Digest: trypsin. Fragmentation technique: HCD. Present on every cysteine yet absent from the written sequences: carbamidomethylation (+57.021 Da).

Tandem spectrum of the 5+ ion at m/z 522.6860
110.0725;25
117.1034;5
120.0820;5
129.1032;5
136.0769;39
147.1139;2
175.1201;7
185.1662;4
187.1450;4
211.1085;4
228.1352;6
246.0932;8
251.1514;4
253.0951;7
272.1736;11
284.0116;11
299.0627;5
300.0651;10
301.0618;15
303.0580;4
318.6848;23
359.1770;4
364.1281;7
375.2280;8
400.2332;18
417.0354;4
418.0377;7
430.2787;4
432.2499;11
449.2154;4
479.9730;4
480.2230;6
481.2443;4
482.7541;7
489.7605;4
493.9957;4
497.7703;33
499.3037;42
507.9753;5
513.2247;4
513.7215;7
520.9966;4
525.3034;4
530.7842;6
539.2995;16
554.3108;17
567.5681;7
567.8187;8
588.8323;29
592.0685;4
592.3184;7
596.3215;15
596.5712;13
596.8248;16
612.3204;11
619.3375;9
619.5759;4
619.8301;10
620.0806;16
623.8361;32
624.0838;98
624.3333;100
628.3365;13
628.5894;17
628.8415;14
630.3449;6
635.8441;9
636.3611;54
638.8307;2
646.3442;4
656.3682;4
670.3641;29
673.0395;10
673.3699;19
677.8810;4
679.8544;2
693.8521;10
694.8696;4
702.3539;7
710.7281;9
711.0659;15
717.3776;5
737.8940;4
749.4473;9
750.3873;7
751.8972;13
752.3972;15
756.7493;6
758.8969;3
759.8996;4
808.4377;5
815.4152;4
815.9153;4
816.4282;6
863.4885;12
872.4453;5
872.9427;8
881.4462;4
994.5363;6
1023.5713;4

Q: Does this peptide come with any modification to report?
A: Negative.

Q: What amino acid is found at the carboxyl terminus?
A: Arginine (R)

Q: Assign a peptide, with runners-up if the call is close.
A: VQDHIQSRIVYYLMNIHVQPR
Confidence: 0.99

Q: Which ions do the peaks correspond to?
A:
Imm-H 110.0725
Imm-Y 136.0769
y1 175.1201
b2-NH3 211.1085
b2 228.1352
int MN 246.0932
int HI 251.1514
int DH 253.0951
y2 272.1736
y5 2+ 318.6848
int LMN 359.1770
y6 2+ 375.2280
y3 400.2332
y7 2+ 432.2499
b4 480.2230
b8 2+ 482.7541
y8 2+ 497.7703
y4 499.3037
b9-NH3 2+ 530.7842
b9 2+ 539.2995
y9 2+ 554.3108
b10 2+ 588.8323
y5-NH3 619.3375
y15 3+ 630.3449
y10 2+ 635.8441
y5 636.3611
b11 2+ 670.3641
y16 3+ 673.0395
y16 3+ M+1 673.3699
y17 3+ 710.7281
y17 3+ M+1 711.0659
y11 2+ 717.3776
y6 749.4473
b12 2+ 751.8972
b12 2+ M+1 752.3972
b13 2+ 808.4377
y7 863.4885
y8 994.5363